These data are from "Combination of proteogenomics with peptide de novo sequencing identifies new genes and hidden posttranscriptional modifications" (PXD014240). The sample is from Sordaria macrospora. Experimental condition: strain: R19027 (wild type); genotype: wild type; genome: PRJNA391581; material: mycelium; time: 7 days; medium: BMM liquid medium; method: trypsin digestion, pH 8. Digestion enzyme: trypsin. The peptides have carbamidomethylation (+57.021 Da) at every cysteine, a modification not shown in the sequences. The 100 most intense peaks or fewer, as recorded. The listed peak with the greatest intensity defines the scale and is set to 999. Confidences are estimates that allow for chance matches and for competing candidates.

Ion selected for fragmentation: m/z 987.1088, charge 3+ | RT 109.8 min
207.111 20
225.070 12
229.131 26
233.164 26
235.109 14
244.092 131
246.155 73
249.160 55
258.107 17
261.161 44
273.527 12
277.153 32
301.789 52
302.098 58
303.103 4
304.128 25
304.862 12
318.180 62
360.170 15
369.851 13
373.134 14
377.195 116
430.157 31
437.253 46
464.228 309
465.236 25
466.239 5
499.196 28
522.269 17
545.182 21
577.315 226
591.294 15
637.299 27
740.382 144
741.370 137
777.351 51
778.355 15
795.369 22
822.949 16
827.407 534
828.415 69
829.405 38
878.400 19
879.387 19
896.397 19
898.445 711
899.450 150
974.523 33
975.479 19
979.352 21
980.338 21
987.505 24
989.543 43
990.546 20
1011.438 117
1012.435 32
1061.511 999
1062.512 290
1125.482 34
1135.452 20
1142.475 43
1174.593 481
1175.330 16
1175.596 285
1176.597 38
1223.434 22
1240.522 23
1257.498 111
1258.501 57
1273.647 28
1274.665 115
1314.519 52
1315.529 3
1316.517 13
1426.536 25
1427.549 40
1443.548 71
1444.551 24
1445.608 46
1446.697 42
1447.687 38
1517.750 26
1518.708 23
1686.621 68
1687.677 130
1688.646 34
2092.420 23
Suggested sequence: IFGFGDGTTDMDGEAGDVLYASYLSMAR, 99%
Mods: none; Elemental formula: C129H191N31O45S2; Monoisotopic mass: 2958.3052 Da; Precursor error: -0.2 ppm; Matched intensity: 80%; From protein: Dipeptidyl peptidase 3 (SMACR_04358, A0A8S9A2N1); Organism: Sordaria macrospora; Precursor neutral mass: 2958.305 Da
Matched peaks:
y2 +AR: 246.155
y3 +M: 377.195
y4 +S: 464.228
y5 +L: 577.315
y6 +Y: 740.382
y7 +S: 827.407
y8 +A: 898.445
y9 +Y: 1061.511
y10 +L: 1174.593
y11 +V: 1273.647
b2 +IF: 261.161
b3 +G: 318.180
b5 +FG: 522.269
b6 +D: 637.299
b8 +GT: 795.369
b9 +T: 896.397
b10 +D: 1011.438
b11 +M: 1142.475
b12 +D: 1257.498
b13 +G: 1314.519
b14 +E: 1443.548
y2-NH3: 229.131
y3-NH3: 360.170
b8-H2O: 777.351
b9-H2O: 878.400
a2: 233.164
internal YA-CO: 207.111
internal YA: 235.109
internal AGD: 244.092
internal LY-CO: 249.160
internal GEA: 258.107
internal LY: 277.153
internal DGE: 302.098
internal DGEA: 373.134
internal DGE iso1: 303.103
y4 iso1: 465.236
y4 iso2: 466.239
b8-H2O iso1: 778.355
y7 iso1: 828.415
y8 iso1: 899.450
b10 iso1: 1012.435
y9 iso1: 1062.512
y10 iso1: 1175.596
y10 iso2: 1176.597
b12 iso1: 1258.501
b13 iso1: 1315.529
b14 iso1: 1444.551